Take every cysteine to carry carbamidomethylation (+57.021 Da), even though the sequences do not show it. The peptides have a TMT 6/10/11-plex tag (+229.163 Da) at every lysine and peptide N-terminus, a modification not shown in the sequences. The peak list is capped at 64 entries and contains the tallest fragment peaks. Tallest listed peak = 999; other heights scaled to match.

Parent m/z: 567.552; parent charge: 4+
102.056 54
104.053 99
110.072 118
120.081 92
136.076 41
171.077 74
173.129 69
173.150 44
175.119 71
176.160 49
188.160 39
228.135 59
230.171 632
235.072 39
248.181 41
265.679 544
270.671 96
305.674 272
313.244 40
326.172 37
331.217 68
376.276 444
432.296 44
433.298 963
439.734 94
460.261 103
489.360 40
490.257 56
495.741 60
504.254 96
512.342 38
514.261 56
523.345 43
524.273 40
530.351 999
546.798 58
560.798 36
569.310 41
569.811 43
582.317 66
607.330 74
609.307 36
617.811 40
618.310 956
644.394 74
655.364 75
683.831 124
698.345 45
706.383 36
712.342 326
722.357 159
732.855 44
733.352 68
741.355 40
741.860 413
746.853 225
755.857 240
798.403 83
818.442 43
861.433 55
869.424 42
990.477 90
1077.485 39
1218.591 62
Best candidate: TEFDREIDMGSLNPGK - 99%
Formula: C92[13C]8H161N23[15N]2O32S
Theoretical neutral mass: 2266.1669 Da
Explained intensity: 74%
Source protein: Hexokinase-2 (Hk2, O08528)
Precursor neutral mass: 2266.179 Da
Residues the ladder does not order: none
Peak identities:
102.056 → imm(E)
104.053 → imm(M)
120.081 → imm(F)
228.135 → int(LN)
230.171 → cleaved tag
265.679 → y(3)²⁺
331.217 → b(1)
376.276 → y(1)
433.298 → y(2)
439.734 → b(5)²⁺
460.261 → b(2)
495.741 → b(6)-NH3²⁺
504.254 → b(6)²⁺
512.342 → y(3)-H2O
514.261 → int(DREI)
530.351 → y(3)
560.798 → b(7)²⁺
607.330 → b(3)
609.307 → b(8)-H2O²⁺
618.310 → b(8)²⁺
644.394 → y(4)
683.831 → b(9)²⁺
712.342 → b(10)²⁺
722.357 → b(4)
746.853 → b(11)-H2O²⁺
755.857 → b(11)²⁺
861.433 → b(5)-NH3
869.424 → b(13)²⁺
990.477 → b(6)-NH3
1218.591 → b(8)-NH3

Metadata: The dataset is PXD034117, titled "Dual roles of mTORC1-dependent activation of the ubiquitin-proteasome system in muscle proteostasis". Sample from Mus musculus. Conditions of this sample: material: skeletal muscle. The peptides result from digestion with trypsin. Acquired on Q Exactive HF.